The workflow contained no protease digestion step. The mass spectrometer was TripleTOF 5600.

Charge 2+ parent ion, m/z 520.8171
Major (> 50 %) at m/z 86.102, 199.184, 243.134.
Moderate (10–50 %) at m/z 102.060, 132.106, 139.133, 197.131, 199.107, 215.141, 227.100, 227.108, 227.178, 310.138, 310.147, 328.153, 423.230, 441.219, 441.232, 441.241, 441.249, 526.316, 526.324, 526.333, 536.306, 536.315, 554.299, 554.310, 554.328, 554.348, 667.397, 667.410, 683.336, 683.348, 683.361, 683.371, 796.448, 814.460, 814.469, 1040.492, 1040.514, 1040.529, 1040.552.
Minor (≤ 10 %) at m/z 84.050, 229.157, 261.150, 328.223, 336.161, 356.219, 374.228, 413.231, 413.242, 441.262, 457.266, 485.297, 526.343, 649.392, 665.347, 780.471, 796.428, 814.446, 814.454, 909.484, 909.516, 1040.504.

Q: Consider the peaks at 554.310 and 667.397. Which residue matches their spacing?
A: The residue matching the gap of 113.087 is leucine or isoleucine (L/I), residue mass 113.084.

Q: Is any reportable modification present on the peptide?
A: No modification to report.

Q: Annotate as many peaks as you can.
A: 374.228 (y3 +LEL), 814.454 (y7), 227.178 (b2 +II), 554.310 (b5 +PET), 667.397 (b6 +L), 780.471 (b7 +L), 909.516 (b8 +E), 243.134 (y2-18), 356.219 (y3-18), 796.448 (y7-18), 536.306 (b5-18), 649.392 (b6-18), 199.184 (a2), 526.316 (a5), 328.223 (int TLL), 441.232 (int IPET)

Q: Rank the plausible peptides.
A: IIPETLLEL, 0.95

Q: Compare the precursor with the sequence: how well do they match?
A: Expected m/z 520.8155; deviation +3.0 ppm.

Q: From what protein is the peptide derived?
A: S-phase kinase-associated protein 2 (SKP2, Q13309), residues 348 to 356.